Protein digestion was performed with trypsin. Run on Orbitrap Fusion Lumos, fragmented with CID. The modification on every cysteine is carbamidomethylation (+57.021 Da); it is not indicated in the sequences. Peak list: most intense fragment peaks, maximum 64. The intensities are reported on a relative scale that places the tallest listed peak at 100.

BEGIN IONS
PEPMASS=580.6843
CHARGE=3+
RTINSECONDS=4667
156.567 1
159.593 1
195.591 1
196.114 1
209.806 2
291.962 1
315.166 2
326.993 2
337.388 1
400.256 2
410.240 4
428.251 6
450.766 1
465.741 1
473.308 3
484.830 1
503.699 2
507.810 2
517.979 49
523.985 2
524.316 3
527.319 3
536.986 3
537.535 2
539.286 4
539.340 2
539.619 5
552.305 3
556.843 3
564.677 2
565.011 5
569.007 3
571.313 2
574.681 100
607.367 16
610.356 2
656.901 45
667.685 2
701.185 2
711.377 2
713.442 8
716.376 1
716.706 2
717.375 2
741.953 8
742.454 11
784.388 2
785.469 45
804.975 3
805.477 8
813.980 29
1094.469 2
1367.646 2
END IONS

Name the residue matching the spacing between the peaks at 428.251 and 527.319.
The observed gap, 99.068, agrees with the residue mass of valine (V), 99.068.

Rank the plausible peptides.
- IGSGLVTVIVRGDVGAVK, firm

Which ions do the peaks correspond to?
y5	473.308
y9(2+)	450.766
y11(2+)	556.843
y12(2+)	607.367
y13(2+)	656.901
y14(2+)	713.442
y15(2+)	741.953
y16(2+)	785.469
y16(3+)	523.985
y17(2+)	813.980
b4	315.166
b5	428.251
b6	527.319
y6-NH3	571.313
y17-H2O(2+)	804.975
b5-H2O	410.240
b7-H2O	610.356
b11-H2O(2+)	539.340
a5	400.256
precursor-H2O(3+)	574.681
y16(3+) isotope	524.316
y15(2+) isotope	742.454